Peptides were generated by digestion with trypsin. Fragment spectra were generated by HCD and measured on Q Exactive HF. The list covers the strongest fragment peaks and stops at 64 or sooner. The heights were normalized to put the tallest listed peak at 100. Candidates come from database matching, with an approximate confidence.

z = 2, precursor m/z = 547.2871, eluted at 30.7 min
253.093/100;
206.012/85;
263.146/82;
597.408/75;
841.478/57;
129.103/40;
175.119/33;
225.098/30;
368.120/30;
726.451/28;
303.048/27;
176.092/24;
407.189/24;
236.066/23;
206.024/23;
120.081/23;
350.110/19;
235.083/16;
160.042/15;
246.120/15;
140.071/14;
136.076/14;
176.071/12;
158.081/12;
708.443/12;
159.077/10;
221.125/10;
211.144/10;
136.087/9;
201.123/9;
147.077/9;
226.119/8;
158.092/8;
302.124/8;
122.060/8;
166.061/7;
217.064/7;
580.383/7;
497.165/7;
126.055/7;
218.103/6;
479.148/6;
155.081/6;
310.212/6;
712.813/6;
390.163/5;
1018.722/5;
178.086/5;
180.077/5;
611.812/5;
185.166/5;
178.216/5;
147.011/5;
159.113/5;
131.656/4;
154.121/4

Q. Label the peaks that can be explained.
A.
175.12	y1 +R
597.41	y5
726.45	y6 +E
841.48	y7 +D
253.09	b2 +DH
368.12	b3 +D
497.17	b4 +E
158.09	y1-17
580.38	y5-17
708.44	y6-18
235.08	b2-18
350.11	b3-18
479.15	b4-18
225.10	a2
211.14	int(PI)
310.21	int(PIV)

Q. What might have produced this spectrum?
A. DHDEPIVLR 99%

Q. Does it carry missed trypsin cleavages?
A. No missed cleavages.

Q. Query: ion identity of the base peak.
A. m/z 253.093 is labelled b2, which refers to the first 2 residues (DH), charge 1+.

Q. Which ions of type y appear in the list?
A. y1, y5, y6 and y7.